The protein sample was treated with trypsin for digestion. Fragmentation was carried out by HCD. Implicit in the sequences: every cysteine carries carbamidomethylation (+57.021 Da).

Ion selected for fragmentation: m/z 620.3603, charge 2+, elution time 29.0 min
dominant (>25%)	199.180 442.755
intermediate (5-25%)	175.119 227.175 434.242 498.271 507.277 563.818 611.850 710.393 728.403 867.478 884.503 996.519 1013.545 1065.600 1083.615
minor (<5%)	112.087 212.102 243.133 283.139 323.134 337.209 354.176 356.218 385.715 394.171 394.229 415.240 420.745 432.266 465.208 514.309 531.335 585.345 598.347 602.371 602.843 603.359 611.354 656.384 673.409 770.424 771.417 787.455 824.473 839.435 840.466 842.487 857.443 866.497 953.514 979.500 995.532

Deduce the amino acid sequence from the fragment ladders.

The precursor m/z of 620.3603 at charge 2+ translates to a neutral mass of 1238.706 Da.

y ions read from the C-terminal end; the starting point is water plus a proton (19.018):
y1 175.119: +156.101 = R
y3 432.266: +257.147 = possibly E + K, or R + T (order not shown)
y4 531.335: +99.069 = V
y5 602.371: +71.036 = A
y6 673.409: +71.038 = A
y7 787.455: +114.046 = N
y8 884.503: +97.048 = P
y9 1013.545: +129.042 = E
The last y ion falls 226.17 short of MH+, which corresponds to tentatively L/I + L/I

b ladder, starting at 1.007 for a proton, read from the N-terminus:
b2 227.175: +226.168 = tentatively L/I + L/I
b3 356.218: +129.043 = E
b? 1065.600: +709.382 = a gap of unknown composition
How far from the last b ion to MH+ minus water? 156.10 = R

From these steps alone: [226.168]EPNAAV[257.147]R.

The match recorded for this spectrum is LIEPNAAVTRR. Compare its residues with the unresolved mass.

LI weighs 226.168, for the gap of 226.168.
TR weighs 257.149, for the gap of 257.147.
The whole peptide comes to 1238.710 Da, against 1238.706 measured.

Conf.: near certain, 99%
Marked peaks:
- 112.087: Imm-R-NH3
- 175.119: y(1)
- 199.180: a(2)
- 212.102: internal PN
- 227.175: b(2)
- 243.133: internal IE
- 283.139: internal PNA
- 337.209: y(6)^2
- 354.176: internal PNAA
- 356.218: b(3)
- 385.715: y(7)-NH3^2
- 394.229: y(7)^2
- 415.240: y(3)-NH3
- 432.266: y(3)
- 434.242: y(8)-NH3^2
- 442.755: y(8)^2
- 498.271: y(9)-H2O^2
- 507.277: y(9)^2
- 514.309: y(4)-NH3
- 531.335: y(4)
- 563.818: y(10)^2
- 585.345: y(5)-NH3
- 602.371: y(5)
- 611.354: p-H2O^2
- 611.850: p-NH3^2
- 656.384: y(6)-NH3
- 673.409: y(6)
- 770.424: y(7)-NH3
- 787.455: y(7)
- 866.497: y(8)-H2O
- 867.478: y(8)-NH3
- 884.503: y(8)
- 995.532: y(9)-H2O
- 996.519: y(9)-NH3
- 1013.545: y(9)
- 1065.600: b(10)